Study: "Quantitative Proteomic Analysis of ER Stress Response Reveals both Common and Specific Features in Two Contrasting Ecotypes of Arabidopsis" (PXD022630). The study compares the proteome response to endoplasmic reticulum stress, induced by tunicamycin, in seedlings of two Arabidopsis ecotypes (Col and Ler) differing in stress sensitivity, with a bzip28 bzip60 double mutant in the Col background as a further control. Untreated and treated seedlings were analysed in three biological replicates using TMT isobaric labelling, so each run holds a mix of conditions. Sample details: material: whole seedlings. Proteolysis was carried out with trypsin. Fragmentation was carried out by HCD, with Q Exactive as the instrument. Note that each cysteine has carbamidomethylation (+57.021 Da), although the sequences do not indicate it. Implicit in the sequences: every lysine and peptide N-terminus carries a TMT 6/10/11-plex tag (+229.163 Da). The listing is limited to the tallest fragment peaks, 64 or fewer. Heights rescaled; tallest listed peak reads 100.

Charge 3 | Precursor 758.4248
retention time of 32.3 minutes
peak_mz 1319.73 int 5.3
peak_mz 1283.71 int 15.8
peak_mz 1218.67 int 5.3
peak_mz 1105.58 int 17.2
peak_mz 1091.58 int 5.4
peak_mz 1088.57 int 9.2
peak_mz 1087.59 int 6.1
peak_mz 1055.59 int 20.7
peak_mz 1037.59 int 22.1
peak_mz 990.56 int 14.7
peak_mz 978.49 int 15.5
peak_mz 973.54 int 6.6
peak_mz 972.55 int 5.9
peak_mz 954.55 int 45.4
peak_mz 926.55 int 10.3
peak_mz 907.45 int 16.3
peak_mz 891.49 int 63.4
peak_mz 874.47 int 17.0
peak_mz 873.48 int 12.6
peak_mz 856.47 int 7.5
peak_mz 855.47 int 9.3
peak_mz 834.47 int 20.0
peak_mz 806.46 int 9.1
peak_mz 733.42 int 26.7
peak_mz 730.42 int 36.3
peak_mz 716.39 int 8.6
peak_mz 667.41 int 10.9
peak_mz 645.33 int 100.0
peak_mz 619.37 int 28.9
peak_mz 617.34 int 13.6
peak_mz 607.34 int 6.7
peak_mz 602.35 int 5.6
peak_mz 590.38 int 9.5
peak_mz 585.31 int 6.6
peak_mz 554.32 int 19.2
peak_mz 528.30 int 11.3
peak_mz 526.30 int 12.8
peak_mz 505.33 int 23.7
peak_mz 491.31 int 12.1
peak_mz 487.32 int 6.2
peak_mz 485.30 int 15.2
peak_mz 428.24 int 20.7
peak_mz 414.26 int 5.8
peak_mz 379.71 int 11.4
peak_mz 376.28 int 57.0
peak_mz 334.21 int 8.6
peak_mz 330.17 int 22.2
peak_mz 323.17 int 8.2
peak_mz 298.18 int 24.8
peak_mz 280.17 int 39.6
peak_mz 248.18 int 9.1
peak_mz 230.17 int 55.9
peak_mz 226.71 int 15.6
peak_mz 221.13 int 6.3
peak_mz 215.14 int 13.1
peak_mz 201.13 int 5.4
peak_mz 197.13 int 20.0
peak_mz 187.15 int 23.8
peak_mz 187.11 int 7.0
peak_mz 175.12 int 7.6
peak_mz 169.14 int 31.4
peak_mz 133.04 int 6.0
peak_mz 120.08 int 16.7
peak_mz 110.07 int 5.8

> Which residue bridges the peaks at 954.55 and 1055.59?
Spacing 101.04 -> threonine (T), residue mass 101.05.

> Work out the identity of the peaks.
y1 376.28
y2 505.33
y3 619.37
y4 733.42
y5 834.47
y6 891.49
y7 990.56
y8 1105.58
y9 1218.67
y10 1319.73
b2 414.26
b3 485.30
b4 645.33
b6 855.47
b7 954.55
b8 1055.59
b10 1283.71
y2-18 487.32
y3-17 602.35
y4-17 716.39
y6-18 873.48
y6-17 874.47
y7-18 972.55
y7-17 973.54
y8-18 1087.59
y8-17 1088.57
y13-17^2 806.46
b8-18 1037.59
a4 617.34
a7 926.55
internal PV-28 169.14
internal TI-28 187.15
internal PV 197.13
internal VT 201.13
internal TI 215.14
internal PVT-18 280.17
internal PVT 298.18
internal TID 330.17
internal PVTID 526.30
imm(C(cam)) 133.04
whole tag 230.17
b6 13C 856.47

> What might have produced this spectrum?
- PSACLPVTIDVGTNNEK: 0.99